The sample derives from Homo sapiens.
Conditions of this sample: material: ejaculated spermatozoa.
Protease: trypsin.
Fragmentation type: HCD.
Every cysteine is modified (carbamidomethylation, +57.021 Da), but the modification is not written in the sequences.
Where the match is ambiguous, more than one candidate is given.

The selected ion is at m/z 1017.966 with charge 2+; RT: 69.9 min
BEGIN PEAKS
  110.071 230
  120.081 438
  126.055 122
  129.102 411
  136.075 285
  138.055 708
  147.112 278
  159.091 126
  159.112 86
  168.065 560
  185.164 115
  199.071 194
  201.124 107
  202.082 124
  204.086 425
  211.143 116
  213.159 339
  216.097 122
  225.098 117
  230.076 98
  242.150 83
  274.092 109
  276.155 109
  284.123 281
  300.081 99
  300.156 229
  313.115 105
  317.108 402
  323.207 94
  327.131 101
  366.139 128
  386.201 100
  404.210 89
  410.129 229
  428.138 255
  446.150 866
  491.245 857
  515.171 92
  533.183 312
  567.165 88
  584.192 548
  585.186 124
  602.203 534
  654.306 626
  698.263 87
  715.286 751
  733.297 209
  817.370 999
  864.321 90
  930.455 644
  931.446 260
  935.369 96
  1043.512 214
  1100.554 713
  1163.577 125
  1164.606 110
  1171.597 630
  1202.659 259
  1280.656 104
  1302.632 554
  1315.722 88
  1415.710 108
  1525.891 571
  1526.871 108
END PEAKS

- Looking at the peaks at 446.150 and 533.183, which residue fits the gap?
  Observed difference: 87.033. Matching residue: serine (S). Residue mass: 87.032.

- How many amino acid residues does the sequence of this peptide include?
  Length: 18 residues.

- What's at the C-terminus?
  K, lysine.

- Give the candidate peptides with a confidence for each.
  {"(ac)-SSNDSSLMAGIIYYSQEK": 0.99}

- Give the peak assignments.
  y1 147.112, y2 276.155, y3 404.210, y4 491.245, y5 654.306, y6 817.370, y7 930.455, y9 1100.554, y10 1171.597, y11 1302.632, y12 1415.710, b4 446.150, b5 533.183, b7 733.297, b9 935.369, y1-H2O 129.102, y3-H2O 386.201, b2-H2O 199.071, b3-H2O 313.115, b4-H2O 428.138, b5-H2O 515.171, b6-H2O 602.203, b7-H2O 715.286, int. SL 201.124, int. SN 202.082, int. SQ 216.097, int. ND 230.076, int. AGI 242.150, int. SND 317.108, int. YY 327.131, imm. Y 136.075

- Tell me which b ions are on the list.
  b4, b5, b7 and b9.

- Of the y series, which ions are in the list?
  y1, y2, y3, y4, y5, y6, y7, y9, y10, y11 and y12.

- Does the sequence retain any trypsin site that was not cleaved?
  None.

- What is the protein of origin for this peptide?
  Tetratricopeptide repeat protein 21A (TTC21A, Q8NDW8), residues 2 to 19.